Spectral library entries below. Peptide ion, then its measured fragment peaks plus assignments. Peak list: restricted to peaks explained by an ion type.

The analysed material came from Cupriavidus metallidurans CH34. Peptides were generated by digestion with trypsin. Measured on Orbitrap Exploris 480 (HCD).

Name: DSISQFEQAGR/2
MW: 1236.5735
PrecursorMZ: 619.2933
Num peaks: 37
129.066 8 internal AG
158.092 3 y1-NH3
173.128 5 internal SI-CO
175.071 10 a2
175.119 13 y1
183.112 2 internal SI-H2O
185.056 4 b2-H2O
198.087 2 internal SQ-H2O
201.123 6 internal SI
203.066 16 b2
215.114 2 y2-NH3
216.097 10 internal SQ
232.140 9 y2
288.158 3 a3
298.140 23 b3-H2O
303.177 10 y3
316.150 5 b3
363.166 4 internal SQF
385.170 5 b4-H2O
403.183 5 b4
405.176 5 internal QFE
409.201 5 y7-H2O^2+
413.227 2 y4-H2O
414.211 3 y4-NH3
431.235 15 y4
542.266 2 y5-H2O
543.253 2 y5-NH3
560.279 25 y5
690.317 2 y6-NH3
707.347 53 y6
817.397 5 y7-H2O
818.377 9 y7-NH3
835.405 22 y7
904.428 6 y8-H2O
905.418 9 y8-NH3
922.437 100 y8
1035.514 5 y9
Probability: 0.99